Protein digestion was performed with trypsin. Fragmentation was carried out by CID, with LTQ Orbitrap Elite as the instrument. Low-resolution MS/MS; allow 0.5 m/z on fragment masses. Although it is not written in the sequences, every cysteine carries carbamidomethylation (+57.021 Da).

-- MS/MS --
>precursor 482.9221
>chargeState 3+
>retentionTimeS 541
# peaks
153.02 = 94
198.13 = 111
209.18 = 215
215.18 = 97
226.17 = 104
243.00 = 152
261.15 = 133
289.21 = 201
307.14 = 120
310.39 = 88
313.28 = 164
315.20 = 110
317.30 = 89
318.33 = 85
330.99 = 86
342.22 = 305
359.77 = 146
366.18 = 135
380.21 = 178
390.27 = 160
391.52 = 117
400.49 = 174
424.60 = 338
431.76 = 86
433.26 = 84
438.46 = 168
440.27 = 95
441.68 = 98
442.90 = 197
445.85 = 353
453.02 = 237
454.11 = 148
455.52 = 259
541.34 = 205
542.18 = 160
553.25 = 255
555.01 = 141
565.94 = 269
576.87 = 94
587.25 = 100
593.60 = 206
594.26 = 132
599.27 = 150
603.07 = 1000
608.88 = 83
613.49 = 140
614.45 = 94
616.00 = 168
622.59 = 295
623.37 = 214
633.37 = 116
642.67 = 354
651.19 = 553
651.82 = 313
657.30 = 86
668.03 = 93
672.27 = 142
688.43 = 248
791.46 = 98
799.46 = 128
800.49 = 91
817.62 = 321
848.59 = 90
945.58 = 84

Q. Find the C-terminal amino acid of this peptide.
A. Lysine (K)

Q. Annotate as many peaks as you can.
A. 317.30 (y3 +LGK); 541.34 (y5 +SH); 688.43 (y6 +F); 817.62 (y7 +E); 945.58 (y8 +K); 553.25 (y9^2 +C); 603.07 (y10^2 +V); 342.22 (b3 +NKV); 380.21 (b6^2 +CKE); 565.94 (b9^2 +FSH); 622.59 (b10^2 +L); 651.19 (b11^2 +G); 226.17 (b2-NH3); 215.18 (a2)

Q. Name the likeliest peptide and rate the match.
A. NKVCKEFSHLGK
Reliability: near certain, 99%

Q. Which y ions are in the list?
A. y3, y5, y6, y7, y8, y9 and y10.

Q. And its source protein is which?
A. Vitamin D-binding protein (GC, P02774), residues 26 to 37.

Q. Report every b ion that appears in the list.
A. b3, b6, b9, b10 and b11.